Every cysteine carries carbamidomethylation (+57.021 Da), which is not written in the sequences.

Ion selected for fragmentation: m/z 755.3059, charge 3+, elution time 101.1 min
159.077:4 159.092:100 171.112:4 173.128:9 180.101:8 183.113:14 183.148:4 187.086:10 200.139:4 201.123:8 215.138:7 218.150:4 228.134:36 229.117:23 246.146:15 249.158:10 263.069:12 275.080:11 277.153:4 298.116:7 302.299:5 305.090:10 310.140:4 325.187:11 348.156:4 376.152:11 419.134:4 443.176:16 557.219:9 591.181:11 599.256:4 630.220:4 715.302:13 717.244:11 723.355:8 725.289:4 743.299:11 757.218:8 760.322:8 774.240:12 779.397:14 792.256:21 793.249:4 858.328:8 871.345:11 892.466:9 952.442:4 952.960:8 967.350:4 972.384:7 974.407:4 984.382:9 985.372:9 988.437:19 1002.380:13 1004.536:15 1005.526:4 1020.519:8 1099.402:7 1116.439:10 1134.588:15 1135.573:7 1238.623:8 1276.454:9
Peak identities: {"y2 +QV": 246.15, "y9": 988.44, "b3 +SGC": 305.09, "b4 +N": 419.13, "b6 +GD": 591.18, "b9 +SGG": 792.26, "b11 +PL": 1002.38, "b12 +N": 1116.44, "b13 +C": 1276.45, "y2-18": 228.13, "y2-17": 229.12, "b9-18": 774.24, "b11-18": 984.38, "b11-17": 985.37, "b12-17": 1099.40, "int. PLN": 325.19, "int. PTED": 443.18, "int. PTEDGG": 557.22, "imm W": 159.09}
Rank 1: SGCNGDSGGPLNCPTEDGGWQV
Estimated probability: 90%
Modified residues: only the fixed ones
Chemical formula: C90H134N28O37S2
Theoretical neutral mass: 2262.8906 Da
Bond coverage: 8 of 21
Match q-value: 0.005
Order taken from the database: S1-C3, G5-D6, S7-G9, P10-L11, P14-W20, Q21-V22

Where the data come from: The proteins had been digested by trypsin.